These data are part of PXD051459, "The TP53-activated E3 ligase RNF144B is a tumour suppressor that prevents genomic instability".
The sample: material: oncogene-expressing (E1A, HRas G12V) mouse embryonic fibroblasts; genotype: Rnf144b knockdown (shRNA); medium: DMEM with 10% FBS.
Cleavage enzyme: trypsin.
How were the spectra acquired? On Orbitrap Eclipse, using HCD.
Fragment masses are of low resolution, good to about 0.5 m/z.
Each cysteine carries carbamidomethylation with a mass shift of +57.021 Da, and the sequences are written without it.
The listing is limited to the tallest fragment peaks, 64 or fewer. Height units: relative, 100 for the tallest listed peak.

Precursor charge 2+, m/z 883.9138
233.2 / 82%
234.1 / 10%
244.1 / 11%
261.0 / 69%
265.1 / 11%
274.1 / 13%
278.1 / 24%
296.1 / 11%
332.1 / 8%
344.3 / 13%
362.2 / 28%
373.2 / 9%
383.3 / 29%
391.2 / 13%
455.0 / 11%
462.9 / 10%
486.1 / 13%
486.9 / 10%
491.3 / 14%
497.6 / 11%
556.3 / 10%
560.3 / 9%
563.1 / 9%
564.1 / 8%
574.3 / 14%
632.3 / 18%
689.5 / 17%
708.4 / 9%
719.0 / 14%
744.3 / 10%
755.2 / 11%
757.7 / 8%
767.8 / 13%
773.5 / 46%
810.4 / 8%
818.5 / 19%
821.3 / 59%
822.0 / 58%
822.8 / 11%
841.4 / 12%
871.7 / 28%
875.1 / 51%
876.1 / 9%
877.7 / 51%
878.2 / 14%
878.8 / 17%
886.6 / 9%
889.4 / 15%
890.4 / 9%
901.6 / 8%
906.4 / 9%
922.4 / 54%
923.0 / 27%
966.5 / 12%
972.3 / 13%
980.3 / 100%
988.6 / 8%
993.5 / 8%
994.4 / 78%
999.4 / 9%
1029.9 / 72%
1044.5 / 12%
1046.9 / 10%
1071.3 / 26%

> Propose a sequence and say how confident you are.
RACDESFQPLGDIMK [99%]

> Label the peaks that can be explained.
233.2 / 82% [?]
234.1 / 10% [?]
244.1 / 11% [?]
261.0 / 69% [?]
265.1 / 11% [?]
274.1 / 13% [?]
278.1 / 24% [y2]
296.1 / 11% [?]
332.1 / 8% [?]
344.3 / 13% [?]
362.2 / 28% [?]
373.2 / 9% [y3-H2O]
383.3 / 29% [?]
391.2 / 13% [y3]
455.0 / 11% [?]
462.9 / 10% [?]
486.1 / 13% [b4-NH3]
486.9 / 10% [?]
491.3 / 14% [?]
497.6 / 11% [?]
556.3 / 10% [?]
560.3 / 9% [?]
563.1 / 9% [?]
564.1 / 8% [?]
574.3 / 14% [?]
632.3 / 18% [b5]
689.5 / 17% [?]
708.4 / 9% [?]
719.0 / 14% [?]
744.3 / 10% [?]
755.2 / 11% [?]
757.7 / 8% [?]
767.8 / 13% [?]
773.5 / 46% [y7]
810.4 / 8% [?]
818.5 / 19% [?]
821.3 / 59% [?]
822.0 / 58% [?]
822.8 / 11% [?]
841.4 / 12% [?]
871.7 / 28% [?]
875.1 / 51% [precursor-H2O 2+]
876.1 / 9% [?]
877.7 / 51% [?]
878.2 / 14% [?]
878.8 / 17% [?]
886.6 / 9% [?]
889.4 / 15% [?]
890.4 / 9% [?]
901.6 / 8% [y8]
906.4 / 9% [?]
922.4 / 54% [?]
923.0 / 27% [?]
966.5 / 12% [?]
972.3 / 13% [?]
980.3 / 100% [?]
988.6 / 8% [?]
993.5 / 8% [?]
994.4 / 78% [b8]
999.4 / 9% [?]
1029.9 / 72% [?]
1044.5 / 12% [?]
1046.9 / 10% [?]
1071.3 / 26% [?]

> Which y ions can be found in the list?
y2, y3, y7 and y8.